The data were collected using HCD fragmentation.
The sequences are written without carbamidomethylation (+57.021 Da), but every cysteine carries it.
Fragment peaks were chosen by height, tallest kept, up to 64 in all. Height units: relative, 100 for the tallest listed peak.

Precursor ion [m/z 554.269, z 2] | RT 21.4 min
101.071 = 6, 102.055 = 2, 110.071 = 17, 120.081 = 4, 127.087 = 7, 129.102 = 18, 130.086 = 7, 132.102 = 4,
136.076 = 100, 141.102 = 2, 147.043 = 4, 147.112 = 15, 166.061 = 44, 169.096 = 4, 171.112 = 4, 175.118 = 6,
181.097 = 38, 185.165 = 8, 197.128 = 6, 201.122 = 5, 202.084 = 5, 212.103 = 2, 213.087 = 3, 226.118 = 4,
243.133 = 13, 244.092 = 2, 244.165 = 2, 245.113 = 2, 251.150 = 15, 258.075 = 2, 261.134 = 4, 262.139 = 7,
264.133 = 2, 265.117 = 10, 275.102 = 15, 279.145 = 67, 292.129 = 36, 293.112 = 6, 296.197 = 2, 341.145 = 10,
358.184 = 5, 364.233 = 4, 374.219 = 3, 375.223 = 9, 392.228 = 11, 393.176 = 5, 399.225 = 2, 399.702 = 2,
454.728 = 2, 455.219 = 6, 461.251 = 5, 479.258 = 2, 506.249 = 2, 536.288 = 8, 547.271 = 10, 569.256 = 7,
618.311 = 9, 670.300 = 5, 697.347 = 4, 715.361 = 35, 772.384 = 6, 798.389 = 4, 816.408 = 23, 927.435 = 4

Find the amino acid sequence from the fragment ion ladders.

The precursor at m/z 554.269, charge 2+, has a neutral mass of 1106.523 Da.

With water plus a proton (19.018) as the starting point, the y ladder from the C-terminus reads:
y1 147.112: +128.094 = K
y2 262.139: +115.027 = D
y3 375.223: +113.084 = L/I
y5 547.271: +172.048 = perhaps D + G (order unknown)
y6 618.311: +71.040 = A
y7 715.361: +97.050 = P
y8 816.408: +101.047 = T
Going from the last y ion to the whole peptide (MH+): 291.12 = perhaps Q + Y (order unknown)

b series | from N-terminus | start H+ (1.007):
b2 292.129: +291.122 = perhaps Q + Y (order unknown)
b3 393.176: +101.047 = T

Together the steps give [291.122 Da]TPA[172.048 Da]LDK, with each open stretch written as its mass. I and L are not distinguished.

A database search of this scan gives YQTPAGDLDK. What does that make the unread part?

Gap 291.122 -> YQ (291.122)
Gap 172.048 -> GD (172.048)
Peptide mass: 1106.524 Da (calculated).

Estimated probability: 0.99
Assigned peaks: [(101.071, "imm. Q"), (129.102, "y1-H2O"), (130.086, "y1-NH3"), (136.076, "imm. Y"), (141.102, "int(PA-CO)"), (147.112, "y1"), (169.096, "int(PA)"), (226.118, "int(PAG)"), (244.092, "int(AGD)"), (245.113, "y2-NH3"), (262.139, "y2"), (264.133, "a2"), (275.102, "b2-NH3"), (292.129, "b2"), (341.145, "int(PAGD)"), (358.184, "y7^2"), (375.223, "y3"), (393.176, "b3"), (399.702, "y8-H2O^2"), (547.271, "y5"), (569.256, "int(PAGDLD)"), (618.311, "y6"), (697.347, "y7-H2O"), (715.361, "y7"), (816.408, "y8"), (927.435, "y9-NH3")]